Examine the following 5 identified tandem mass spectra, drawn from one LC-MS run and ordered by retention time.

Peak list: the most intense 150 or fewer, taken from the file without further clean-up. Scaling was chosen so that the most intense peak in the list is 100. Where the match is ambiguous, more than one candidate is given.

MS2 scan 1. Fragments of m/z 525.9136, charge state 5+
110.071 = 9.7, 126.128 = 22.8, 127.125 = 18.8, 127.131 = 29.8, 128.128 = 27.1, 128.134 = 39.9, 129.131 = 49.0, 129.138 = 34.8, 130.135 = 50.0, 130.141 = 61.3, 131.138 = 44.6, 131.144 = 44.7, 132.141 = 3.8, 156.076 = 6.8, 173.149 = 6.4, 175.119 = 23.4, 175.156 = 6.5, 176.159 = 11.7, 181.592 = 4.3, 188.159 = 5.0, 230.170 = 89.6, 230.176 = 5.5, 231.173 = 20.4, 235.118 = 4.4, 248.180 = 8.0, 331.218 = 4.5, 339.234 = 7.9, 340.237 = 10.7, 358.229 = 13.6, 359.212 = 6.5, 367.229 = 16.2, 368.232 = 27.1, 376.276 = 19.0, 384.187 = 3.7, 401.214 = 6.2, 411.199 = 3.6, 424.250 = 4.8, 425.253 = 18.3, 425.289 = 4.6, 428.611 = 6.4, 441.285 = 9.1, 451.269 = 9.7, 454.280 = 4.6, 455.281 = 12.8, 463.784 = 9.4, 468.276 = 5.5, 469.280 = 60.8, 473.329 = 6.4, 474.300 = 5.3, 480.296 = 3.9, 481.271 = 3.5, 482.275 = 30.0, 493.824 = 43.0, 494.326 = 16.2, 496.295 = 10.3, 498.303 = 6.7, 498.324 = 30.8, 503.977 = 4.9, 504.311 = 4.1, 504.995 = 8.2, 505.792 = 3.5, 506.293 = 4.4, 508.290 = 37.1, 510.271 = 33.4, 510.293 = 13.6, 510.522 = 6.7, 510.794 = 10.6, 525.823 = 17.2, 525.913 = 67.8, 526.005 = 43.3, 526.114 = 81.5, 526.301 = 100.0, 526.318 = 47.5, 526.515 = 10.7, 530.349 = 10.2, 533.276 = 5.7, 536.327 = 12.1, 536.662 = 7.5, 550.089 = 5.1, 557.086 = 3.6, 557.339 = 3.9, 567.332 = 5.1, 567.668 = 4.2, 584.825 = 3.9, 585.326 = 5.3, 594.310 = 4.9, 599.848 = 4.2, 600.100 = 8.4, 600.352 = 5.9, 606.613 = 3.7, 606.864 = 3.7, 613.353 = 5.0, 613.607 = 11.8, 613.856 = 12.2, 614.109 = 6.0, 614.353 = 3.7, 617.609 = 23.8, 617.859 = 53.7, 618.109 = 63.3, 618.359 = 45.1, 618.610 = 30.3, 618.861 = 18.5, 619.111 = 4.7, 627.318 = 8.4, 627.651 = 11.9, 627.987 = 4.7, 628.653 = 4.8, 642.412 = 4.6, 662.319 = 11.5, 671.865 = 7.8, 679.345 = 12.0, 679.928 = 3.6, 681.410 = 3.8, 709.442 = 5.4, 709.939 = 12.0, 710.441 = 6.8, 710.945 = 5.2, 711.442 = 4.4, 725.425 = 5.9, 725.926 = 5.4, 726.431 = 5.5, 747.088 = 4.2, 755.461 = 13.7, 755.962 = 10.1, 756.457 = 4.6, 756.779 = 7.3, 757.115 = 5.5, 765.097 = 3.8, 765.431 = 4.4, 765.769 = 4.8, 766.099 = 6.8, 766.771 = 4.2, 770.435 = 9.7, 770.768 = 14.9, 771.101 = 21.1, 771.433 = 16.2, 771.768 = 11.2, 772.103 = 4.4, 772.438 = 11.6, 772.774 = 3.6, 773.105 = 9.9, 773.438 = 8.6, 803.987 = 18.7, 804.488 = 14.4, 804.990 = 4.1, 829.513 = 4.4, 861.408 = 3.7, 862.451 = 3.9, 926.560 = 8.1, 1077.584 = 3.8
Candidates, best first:
1) [TMT6plex]-ESSEK[TMT6plex]PPEK[TMT6plex]PAK[TMT6plex]PER, confident
Elemental formula: C105[13C]16H201N25[15N]4O34
Precursor mass error: +0.3 ppm
Peak assignments: 126.128 reporter ion; 127.125 reporter ion; 127.131 reporter ion; 128.128 reporter ion; 128.134 reporter ion; 129.131 reporter ion; 129.138 reporter ion; 130.135 reporter ion; 130.141 reporter ion; 131.138 reporter ion; 131.144 reporter ion; 132.141 reporter ion iso1; 175.119 y1+; 230.170 cleaved tag; 231.173 cleaved tag iso1; 331.218 a1+; 359.212 b1+; 384.187 y3-NH3+; 401.214 y3+; 428.611 y7+++; 463.784 y6++; 503.977 y9+++; 504.311 y9+++ iso1; 510.293 b5++; 510.794 b5++ iso1; 525.913 prec^5; 526.114 prec^5 iso1; 526.318 prec^5 iso2; 526.515 prec^5 iso3; 533.276 b3+; 536.327 y10+++; 536.662 y10+++ iso1; 567.332 b9+++; 567.668 b9+++ iso1; 642.412 y7++; 662.319 b4+; 671.865 b8++; 755.461 y9++; 755.962 y9++ iso1; 756.457 y9++ iso2; 803.987 y10++; 804.488 y10++ iso1; 804.990 y10++ iso2; 829.513 y5+; 926.560 y6+

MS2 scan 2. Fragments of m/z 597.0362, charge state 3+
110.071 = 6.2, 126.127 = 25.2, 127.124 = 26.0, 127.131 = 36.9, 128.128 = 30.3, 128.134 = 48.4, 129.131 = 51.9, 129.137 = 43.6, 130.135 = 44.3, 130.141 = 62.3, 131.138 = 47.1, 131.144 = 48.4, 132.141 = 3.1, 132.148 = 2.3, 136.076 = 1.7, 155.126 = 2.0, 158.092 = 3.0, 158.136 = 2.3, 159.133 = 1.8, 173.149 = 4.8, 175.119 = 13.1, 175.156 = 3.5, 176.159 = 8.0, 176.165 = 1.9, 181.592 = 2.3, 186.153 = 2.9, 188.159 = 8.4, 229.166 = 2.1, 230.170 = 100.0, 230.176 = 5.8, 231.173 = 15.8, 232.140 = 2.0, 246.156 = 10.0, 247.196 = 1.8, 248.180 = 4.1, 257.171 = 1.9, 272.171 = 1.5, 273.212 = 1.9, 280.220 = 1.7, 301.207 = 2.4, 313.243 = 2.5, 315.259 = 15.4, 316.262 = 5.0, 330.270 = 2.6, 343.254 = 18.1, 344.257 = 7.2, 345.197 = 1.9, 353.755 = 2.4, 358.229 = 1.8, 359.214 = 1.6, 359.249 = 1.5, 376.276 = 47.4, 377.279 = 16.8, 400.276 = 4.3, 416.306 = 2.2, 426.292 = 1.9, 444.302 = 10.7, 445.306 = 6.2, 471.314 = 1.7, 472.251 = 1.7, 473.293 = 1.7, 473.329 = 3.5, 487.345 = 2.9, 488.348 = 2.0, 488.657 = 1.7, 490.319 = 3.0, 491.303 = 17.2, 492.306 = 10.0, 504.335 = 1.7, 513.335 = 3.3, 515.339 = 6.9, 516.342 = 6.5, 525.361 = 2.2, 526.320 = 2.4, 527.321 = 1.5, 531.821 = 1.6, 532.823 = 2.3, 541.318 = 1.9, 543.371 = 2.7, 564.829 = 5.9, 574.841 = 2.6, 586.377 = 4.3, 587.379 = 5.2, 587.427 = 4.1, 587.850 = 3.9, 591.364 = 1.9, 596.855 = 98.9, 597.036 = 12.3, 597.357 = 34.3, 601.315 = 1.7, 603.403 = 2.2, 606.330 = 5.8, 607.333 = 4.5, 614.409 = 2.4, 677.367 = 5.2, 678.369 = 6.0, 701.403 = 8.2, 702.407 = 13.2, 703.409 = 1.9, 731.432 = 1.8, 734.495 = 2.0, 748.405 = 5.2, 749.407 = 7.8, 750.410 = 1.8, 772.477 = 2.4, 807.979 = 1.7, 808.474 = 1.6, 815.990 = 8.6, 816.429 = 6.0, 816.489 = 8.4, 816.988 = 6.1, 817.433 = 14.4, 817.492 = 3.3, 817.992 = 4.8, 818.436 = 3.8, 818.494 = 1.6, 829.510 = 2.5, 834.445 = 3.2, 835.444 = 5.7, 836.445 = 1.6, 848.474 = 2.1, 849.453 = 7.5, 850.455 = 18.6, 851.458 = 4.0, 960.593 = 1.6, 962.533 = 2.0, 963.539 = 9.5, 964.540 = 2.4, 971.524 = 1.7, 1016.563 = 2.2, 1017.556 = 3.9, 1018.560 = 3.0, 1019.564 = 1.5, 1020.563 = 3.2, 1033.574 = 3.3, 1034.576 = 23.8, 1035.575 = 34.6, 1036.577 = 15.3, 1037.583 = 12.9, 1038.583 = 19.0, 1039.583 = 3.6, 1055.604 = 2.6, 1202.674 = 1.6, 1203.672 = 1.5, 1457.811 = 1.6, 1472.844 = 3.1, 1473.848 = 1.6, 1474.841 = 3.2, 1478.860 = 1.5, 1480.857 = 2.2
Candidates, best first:
1) [TMT6plex]-K[TMT6plex]FPEK[TMT6plex]PEAR, fairly confident
Elemental formula: C74[13C]12H140N17[15N]3O20
Precursor mass error: +0.1 ppm
Peak assignments: 126.127 reporter ion; 127.124 reporter ion; 127.131 reporter ion; 128.128 reporter ion; 128.134 reporter ion; 129.131 reporter ion; 129.137 reporter ion; 130.135 reporter ion; 130.141 reporter ion; 131.138 reporter ion; 131.144 reporter ion; 132.141 reporter ion iso1; 132.148 reporter ion iso1; 158.092 y1-NH3+; 175.119 y1+; 230.170 cleaved tag; 231.173 cleaved tag iso1; 246.156 y2+; 472.251 y4+; 587.427 b1+; 591.364 prec-NH3+++; 597.036 prec+++; 734.495 b2+; 772.477 b7++; 829.510 y5+; 960.593 b4+; 1038.583 y7-NH3+; 1039.583 y7-NH3+ iso1; 1055.604 y7+; 1202.674 y8+; 1203.672 y8+ iso1
Probably mixed in: [TMT6plex]-LTAADDK[TMT6plex] (2+, m/z 596.35): 376.276 y1+; 444.302 b2+; 491.303 y2+; 515.339 b3+; 586.377 b4+; 606.330 y3+; 677.367 y4+; 701.403 b5+; 748.405 y5+; 816.429 b6+; 849.453 y6+

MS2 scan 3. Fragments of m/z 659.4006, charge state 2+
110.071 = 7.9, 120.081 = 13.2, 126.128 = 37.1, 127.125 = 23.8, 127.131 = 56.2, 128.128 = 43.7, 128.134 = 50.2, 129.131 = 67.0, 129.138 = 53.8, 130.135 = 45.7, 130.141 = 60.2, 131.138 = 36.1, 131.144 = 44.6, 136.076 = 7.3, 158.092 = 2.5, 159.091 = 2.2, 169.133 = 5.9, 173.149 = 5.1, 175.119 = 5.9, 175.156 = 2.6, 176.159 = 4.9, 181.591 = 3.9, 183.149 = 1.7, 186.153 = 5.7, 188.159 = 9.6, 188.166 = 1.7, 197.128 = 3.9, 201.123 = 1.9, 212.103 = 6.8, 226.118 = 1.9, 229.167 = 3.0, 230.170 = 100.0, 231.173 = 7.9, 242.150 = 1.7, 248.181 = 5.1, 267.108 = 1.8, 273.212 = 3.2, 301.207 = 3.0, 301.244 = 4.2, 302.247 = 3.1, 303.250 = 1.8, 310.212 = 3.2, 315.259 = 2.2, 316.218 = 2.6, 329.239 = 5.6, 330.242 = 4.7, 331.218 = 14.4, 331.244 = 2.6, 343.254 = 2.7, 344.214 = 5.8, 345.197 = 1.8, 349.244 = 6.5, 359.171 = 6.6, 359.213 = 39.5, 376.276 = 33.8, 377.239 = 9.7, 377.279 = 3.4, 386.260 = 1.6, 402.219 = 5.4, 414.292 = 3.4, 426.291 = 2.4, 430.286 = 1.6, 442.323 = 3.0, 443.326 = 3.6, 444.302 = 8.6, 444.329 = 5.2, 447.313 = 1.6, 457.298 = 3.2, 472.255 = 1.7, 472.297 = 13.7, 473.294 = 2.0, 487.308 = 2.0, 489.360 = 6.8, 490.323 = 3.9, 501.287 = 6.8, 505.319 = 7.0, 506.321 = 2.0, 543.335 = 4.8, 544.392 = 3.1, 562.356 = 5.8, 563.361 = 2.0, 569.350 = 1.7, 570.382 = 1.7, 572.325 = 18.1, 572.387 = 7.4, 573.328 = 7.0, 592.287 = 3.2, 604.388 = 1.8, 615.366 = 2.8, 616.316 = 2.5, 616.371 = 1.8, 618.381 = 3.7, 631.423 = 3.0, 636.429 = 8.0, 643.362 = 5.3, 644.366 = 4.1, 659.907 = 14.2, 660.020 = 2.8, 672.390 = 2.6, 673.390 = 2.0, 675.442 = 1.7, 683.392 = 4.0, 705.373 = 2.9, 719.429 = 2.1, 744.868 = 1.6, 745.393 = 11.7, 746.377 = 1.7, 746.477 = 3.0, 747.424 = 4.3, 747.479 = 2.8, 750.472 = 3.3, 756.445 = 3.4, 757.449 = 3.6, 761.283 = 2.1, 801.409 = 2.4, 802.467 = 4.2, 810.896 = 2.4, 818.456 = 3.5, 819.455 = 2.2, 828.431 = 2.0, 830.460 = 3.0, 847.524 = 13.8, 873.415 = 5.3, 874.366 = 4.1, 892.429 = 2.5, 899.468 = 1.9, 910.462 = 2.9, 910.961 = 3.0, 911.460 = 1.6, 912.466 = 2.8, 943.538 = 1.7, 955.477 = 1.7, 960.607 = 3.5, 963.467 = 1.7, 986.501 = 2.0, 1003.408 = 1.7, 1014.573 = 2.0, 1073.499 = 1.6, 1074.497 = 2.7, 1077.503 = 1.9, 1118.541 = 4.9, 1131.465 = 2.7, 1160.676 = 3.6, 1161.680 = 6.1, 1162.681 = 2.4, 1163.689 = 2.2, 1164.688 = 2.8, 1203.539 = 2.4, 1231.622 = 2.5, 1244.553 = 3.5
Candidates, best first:
1) [TMT6plex]-NLDALWK[TMT6plex], fairly confident
Elemental formula: C56[13C]8H102N12[15N]2O15
Precursor mass error: +0.6 ppm
Peak assignments: 126.128 reporter ion; 127.125 reporter ion; 127.131 reporter ion; 128.128 reporter ion; 128.134 reporter ion; 129.131 reporter ion; 129.138 reporter ion; 130.135 reporter ion; 130.141 reporter ion; 131.138 reporter ion; 131.144 reporter ion; 159.091 W immonium; 230.170 cleaved tag; 231.173 cleaved tag iso1; 316.218 a1+; 344.214 b1+; 376.276 y1+; 377.279 y1+ iso1; 457.298 b2+; 562.356 y2+; 563.361 y2+ iso1; 572.325 b3+; 573.328 b3+ iso1; 615.366 a4+; 616.371 a4+ iso1; 643.362 b4+; 644.366 b4+ iso1; 675.442 y3+; 746.477 y4+; 747.479 y4+ iso1; 756.445 b5+
Probably mixed in: [TMT6plex]-ELPNFLK[TMT6plex] (2+, m/z 659.91): 472.297 b2+; 489.360 y2+; 569.350 b3+; 636.429 y3+; 683.392 b4+; 750.472 y4+; 830.460 b5+; 847.524 y5+; 960.607 y6+

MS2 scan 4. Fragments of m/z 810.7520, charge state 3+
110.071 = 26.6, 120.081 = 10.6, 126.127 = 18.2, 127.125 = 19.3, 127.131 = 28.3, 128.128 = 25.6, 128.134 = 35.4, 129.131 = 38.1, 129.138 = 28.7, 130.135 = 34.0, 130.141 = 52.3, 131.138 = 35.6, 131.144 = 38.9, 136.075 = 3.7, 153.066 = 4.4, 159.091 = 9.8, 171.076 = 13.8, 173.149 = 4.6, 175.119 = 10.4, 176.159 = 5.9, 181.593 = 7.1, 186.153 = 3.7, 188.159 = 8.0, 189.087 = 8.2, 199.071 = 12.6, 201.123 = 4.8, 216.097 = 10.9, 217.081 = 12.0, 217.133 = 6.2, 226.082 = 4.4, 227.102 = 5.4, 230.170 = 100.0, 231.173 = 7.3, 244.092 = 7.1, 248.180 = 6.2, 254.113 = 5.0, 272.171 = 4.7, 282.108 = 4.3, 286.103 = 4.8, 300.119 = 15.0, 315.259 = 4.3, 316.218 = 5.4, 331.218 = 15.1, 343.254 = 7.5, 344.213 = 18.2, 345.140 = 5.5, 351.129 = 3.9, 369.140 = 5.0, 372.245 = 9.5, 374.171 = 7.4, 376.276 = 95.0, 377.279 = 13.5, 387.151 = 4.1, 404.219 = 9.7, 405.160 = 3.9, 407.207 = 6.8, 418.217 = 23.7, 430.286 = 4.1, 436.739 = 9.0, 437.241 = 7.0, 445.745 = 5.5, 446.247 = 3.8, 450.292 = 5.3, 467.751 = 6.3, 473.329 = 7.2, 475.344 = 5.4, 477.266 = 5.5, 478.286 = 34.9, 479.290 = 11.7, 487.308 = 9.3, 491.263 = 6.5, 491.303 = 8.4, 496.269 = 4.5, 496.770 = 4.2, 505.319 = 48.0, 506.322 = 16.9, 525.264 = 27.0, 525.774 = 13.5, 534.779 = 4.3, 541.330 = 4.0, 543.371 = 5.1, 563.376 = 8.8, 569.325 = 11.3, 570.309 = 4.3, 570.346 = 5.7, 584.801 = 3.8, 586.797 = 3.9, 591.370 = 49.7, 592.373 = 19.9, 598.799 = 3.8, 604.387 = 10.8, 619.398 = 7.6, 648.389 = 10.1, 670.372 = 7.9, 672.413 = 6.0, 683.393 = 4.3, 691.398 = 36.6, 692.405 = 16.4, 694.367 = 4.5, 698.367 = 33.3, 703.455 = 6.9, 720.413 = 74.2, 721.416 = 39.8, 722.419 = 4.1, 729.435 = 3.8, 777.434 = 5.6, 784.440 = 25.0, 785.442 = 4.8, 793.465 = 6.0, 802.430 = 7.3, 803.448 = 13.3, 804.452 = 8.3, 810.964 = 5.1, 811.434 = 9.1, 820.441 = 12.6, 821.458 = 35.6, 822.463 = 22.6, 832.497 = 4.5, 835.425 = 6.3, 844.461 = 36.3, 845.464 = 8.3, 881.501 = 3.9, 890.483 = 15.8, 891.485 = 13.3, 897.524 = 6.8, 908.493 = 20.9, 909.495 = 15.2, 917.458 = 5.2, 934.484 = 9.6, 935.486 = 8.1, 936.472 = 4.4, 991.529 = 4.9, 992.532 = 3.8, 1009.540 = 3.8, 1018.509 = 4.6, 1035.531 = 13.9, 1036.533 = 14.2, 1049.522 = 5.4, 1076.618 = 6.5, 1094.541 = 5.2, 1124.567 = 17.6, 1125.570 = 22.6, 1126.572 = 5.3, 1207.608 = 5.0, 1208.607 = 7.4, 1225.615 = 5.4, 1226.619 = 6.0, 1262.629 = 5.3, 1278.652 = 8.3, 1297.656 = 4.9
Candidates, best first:
1) [TMT6plex]-TFLETSTDTAVTNEWEK[TMT6plex], confident
Elemental formula: C102[13C]8H170N22[15N]2O37
Precursor mass error: -1.1 ppm
Peak assignments: 120.081 F immonium; 126.127 reporter ion; 127.125 reporter ion; 127.131 reporter ion; 128.128 reporter ion; 128.134 reporter ion; 129.131 reporter ion; 129.138 reporter ion; 130.135 reporter ion; 130.141 reporter ion; 131.138 reporter ion; 131.144 reporter ion; 159.091 W immonium; 171.076 internal TS-H2O; 189.087 internal TS; 199.071 internal TD-H2O; 201.123 internal VT; 216.097 internal TN; 217.081 internal TD; 226.082 internal NE-H2O; 230.170 cleaved tag; 231.173 cleaved tag iso1; 244.092 internal NE; 331.218 b1+; 345.140 internal TNE; 376.276 y1+; 377.279 y1+ iso1; 405.160 internal TSTD; 450.292 a2+; 478.286 b2+; 479.290 b2+ iso1; 487.308 y2-H2O+; 505.319 y2+; 506.322 y2+ iso1; 563.376 a3+; 591.370 b3+; 592.373 b3+ iso1; 691.398 y3+; 692.405 y3+ iso1; 720.413 b4+; 721.416 b4+ iso1; 722.419 b4+ iso2; 793.465 a5+; 802.430 y4-H2O+; 803.448 b5-H2O+; 804.452 b5-H2O+ iso1; 820.441 y4+; 821.458 b5+; 822.463 b5+ iso1; 890.483 b6-H2O+; 891.485 b6-H2O+ iso1; 908.493 b6+; 909.495 b6+ iso1; 917.458 y5-NH3+; 934.484 y5+; 935.486 y5+ iso1; 991.529 b7-H2O+; 992.532 b7-H2O+ iso1; 1009.540 b7+; 1018.509 y6-NH3+; 1035.531 y6+; 1036.533 y6+ iso1; 1124.567 b8+; 1125.570 b8+ iso1; 1126.572 b8+ iso2; 1207.608 b9-H2O+; 1208.607 b9-H2O+ iso1; 1225.615 b9+; 1226.619 b9+ iso1; 1278.652 b10-H2O+

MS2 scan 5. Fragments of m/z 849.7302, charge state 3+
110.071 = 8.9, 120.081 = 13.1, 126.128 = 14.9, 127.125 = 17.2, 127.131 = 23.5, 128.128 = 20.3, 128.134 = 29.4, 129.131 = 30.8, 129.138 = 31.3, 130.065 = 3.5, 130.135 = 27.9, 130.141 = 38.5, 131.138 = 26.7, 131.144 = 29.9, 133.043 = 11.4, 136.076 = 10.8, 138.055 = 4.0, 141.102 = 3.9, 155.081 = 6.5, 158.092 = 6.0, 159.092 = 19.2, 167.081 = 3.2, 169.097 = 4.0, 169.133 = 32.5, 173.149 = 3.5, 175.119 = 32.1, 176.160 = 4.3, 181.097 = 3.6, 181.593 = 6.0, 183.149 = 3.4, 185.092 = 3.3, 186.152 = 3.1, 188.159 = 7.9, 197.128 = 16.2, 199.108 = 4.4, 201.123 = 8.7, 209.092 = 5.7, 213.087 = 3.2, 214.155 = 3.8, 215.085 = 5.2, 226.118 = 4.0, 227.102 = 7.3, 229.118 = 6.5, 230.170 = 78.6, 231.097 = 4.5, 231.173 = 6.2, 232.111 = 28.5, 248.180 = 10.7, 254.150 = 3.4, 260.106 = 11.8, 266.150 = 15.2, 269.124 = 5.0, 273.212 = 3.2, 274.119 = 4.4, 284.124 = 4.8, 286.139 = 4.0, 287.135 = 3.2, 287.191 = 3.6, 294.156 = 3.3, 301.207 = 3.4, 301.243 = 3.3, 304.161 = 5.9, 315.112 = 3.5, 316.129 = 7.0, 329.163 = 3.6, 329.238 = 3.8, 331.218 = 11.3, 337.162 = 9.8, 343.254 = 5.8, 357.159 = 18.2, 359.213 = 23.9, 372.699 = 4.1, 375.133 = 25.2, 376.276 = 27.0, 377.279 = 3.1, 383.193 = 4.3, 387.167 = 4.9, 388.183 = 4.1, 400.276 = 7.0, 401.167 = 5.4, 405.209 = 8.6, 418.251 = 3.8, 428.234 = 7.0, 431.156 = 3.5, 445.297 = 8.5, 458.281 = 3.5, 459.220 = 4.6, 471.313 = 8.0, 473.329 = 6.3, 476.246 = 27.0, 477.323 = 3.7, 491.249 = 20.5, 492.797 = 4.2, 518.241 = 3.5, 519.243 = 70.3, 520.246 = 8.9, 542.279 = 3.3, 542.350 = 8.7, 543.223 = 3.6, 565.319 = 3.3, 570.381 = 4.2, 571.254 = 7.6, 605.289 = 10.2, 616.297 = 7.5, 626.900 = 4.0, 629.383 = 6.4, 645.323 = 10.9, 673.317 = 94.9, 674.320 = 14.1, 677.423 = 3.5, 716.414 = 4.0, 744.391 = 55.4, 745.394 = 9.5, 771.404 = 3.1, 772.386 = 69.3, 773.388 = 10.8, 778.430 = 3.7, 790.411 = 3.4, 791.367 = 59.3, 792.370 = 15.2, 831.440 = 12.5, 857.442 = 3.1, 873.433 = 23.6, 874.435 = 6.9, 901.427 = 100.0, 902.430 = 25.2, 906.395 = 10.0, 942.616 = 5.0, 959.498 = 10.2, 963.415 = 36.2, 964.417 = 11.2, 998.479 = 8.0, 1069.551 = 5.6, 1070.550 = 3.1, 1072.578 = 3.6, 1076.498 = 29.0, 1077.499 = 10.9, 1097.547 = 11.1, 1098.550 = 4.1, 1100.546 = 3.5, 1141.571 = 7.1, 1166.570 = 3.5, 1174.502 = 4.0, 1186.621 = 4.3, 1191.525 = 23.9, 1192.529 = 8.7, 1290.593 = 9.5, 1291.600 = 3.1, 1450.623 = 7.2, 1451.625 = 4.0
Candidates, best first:
1) [TMT6plex]-EC[Carbamidomethyl]PGVEPVC[Carbamidomethyl]VDLGDWEATER, confident
Elemental formula: C105[13C]4H168N27[15N]O38S2
Precursor mass error: +2.6 ppm
Peak assignments: 126.128 reporter ion; 127.125 reporter ion; 127.131 reporter ion; 128.128 reporter ion; 128.134 reporter ion; 129.131 reporter ion; 129.138 reporter ion; 130.135 reporter ion; 130.141 reporter ion; 131.138 reporter ion; 131.144 reporter ion; 133.043 C(cam) immonium; 155.081 internal PG; 158.092 y1-NH3+; 159.092 W immonium; 169.133 internal PV-CO; 175.119 y1+; 197.128 internal PV; 199.108 internal EP-CO; 201.123 internal VE-CO; 209.092 internal EP-H2O; 213.087 internal TE-H2O; 227.102 internal EP; 229.118 internal VE; 230.170 cleaved tag; 231.097 internal TE; 231.173 cleaved tag iso1; 232.111 internal VC[Carbamidomethyl]-CO; 254.150 internal PGV; 260.106 internal VC[Carbamidomethyl]; 286.139 internal GVE; 287.135 y2-NH3+; 304.161 y2+; 315.112 internal C[Carbamidomethyl]PG; 316.129 internal WE; 331.218 a1+; 357.159 internal PVC[Carbamidomethyl]; 359.213 b1+; 375.133 internal C[Carbamidomethyl]VD; 383.193 internal PGVE; 387.167 internal WEA; 388.183 y3-NH3+; 401.167 internal DLGD; 405.209 y3+; 431.156 internal DWE; 459.220 y4-NH3+; 476.246 y4+; 491.249 a2+; 519.243 b2+; 520.246 b2+ iso1; 571.254 internal PVC[Carbamidomethyl]VD; 605.289 y5+; 616.297 b3+; 645.323 a4+; 673.317 b4+; 674.320 b4+ iso1; 744.391 a5+; 745.394 a5+ iso1; 772.386 b5+; 773.388 b5+ iso1; 791.367 y6+; 792.370 y6+ iso1; 873.433 a6+; 874.435 a6+ iso1; 901.427 b6+; 902.430 b6+ iso1; 906.395 y7+; 963.415 y8+; 964.417 y8+ iso1; 998.479 b7+; 1069.551 a8+; 1070.550 a8+ iso1; 1076.498 y9+; 1077.499 y9+ iso1; 1097.547 b8+; 1098.550 b8+ iso1; 1174.502 y10-NH3+; 1191.525 y10+; 1192.529 y10+ iso1; 1290.593 y11+; 1291.600 y11+ iso1; 1450.623 y12+; 1451.625 y12+ iso1

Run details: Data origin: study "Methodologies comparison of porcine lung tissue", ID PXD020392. The specimen is from Sus scrofa domesticus. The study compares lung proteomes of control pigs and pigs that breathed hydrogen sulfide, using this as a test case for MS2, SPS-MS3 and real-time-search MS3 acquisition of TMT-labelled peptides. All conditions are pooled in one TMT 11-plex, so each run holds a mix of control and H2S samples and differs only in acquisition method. Experimental condition: material: lung tissue; tmt mix: control and hydrogen sulfide inhalation lung samples; fraction: fraction 4. Proteins were subjected to digestion with trypsin. Instrument: Orbitrap Fusion Lumos, HCD.